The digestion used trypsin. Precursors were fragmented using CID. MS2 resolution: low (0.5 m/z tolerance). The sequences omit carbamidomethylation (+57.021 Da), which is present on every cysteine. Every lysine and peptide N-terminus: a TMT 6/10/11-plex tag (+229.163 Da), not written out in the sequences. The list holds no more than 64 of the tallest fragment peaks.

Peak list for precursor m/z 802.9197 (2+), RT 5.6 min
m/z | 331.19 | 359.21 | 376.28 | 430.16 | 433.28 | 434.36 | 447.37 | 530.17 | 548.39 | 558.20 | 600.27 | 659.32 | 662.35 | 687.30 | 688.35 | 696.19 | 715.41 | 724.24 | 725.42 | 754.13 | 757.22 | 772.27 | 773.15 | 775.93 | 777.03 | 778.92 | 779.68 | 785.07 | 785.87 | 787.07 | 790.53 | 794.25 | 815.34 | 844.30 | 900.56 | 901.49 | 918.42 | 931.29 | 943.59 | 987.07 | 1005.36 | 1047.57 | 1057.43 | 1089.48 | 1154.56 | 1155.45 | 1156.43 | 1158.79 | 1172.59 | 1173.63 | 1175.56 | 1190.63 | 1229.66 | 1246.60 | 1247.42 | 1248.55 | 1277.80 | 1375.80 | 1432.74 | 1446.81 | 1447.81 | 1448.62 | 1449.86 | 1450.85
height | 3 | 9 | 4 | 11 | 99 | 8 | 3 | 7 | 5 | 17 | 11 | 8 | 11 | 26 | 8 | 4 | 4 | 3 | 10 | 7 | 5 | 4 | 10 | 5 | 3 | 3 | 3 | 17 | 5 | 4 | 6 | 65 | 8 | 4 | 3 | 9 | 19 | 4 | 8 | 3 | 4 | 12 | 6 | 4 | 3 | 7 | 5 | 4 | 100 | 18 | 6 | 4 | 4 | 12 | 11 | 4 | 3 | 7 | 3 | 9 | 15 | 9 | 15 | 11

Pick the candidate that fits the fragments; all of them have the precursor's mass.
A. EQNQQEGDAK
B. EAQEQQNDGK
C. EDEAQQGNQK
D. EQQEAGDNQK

B

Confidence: almost certain, 99%
Peak assignments: a1 at 331.19 | b1 at 359.21 | y1 at 376.28 | b2 at 430.16 | y2 at 433.28 | y2 isotope at 434.36 | y3 at 548.39 | b3 at 558.20 | a4 at 659.32 | y4 at 662.35 | b4 at 687.30 | b4 isotope at 688.35 | y5 at 790.53 | parent-H2O(2+) at 794.25 | b5 at 815.34 | y6-H2O at 900.56 | y6-NH3 at 901.49 | y6 at 918.42 | b6 at 943.59 | y7 at 1047.57 | b7 at 1057.43 | b8-H2O at 1154.56 | b8-NH3 at 1155.45 | b8-NH3 isotope at 1156.43 | b8 at 1172.59 | b8 isotope at 1173.63 | y8 at 1175.56 | y9 at 1246.60 | y9 isotope at 1247.42